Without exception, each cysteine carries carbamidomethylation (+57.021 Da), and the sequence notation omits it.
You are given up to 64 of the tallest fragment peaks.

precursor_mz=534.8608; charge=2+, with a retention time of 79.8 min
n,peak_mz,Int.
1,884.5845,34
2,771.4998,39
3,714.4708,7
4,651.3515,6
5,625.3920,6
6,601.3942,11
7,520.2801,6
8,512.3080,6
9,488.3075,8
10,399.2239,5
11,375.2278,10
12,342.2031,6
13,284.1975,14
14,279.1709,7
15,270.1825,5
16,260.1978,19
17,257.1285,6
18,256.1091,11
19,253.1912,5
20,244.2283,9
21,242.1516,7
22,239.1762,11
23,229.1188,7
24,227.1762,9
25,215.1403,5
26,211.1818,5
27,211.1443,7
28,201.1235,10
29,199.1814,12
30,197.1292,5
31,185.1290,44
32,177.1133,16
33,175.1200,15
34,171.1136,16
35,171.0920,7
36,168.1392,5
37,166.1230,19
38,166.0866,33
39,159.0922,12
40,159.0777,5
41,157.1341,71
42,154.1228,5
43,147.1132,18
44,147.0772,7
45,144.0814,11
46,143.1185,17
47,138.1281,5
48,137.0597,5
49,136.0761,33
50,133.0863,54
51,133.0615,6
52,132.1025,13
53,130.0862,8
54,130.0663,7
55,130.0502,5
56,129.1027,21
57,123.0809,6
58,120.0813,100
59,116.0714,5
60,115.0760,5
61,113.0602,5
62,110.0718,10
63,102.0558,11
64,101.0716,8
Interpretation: ALLGLLLDLK
Reliability: 99%
Mods: none
Calculated monoisotopic mass: 1067.6954 Da
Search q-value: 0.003
Source protein: Plasma membrane calcium-transporting ATPase 1 (ATP2B1, P20020)
Residues: 548-557
Protein's organism: Homo sapiens
Precursor neutral mass: 1067.707 Da
Cleavage: one end was not made by the enzyme
Matched peaks: 147.1132 -> y1, 260.1978 -> y2, 375.2278 -> y3, 488.3075 -> y4, 601.3942 -> y5, 771.4998 -> y7, 884.5845 -> y8, 185.1290 -> b2, 129.1027 -> y1-H2O, 130.0862 -> y1-NH3, 157.1341 -> a2, 284.1975 -> int LLG, 342.2031 -> int LLD

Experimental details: Source species: Homo sapiens. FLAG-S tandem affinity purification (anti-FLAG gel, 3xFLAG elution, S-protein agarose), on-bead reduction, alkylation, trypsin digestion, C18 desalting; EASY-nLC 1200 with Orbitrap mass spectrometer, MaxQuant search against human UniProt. Proteins were proteolysed with trypsin. Acquisition details: instrument Q Exactive, fragmentation HCD.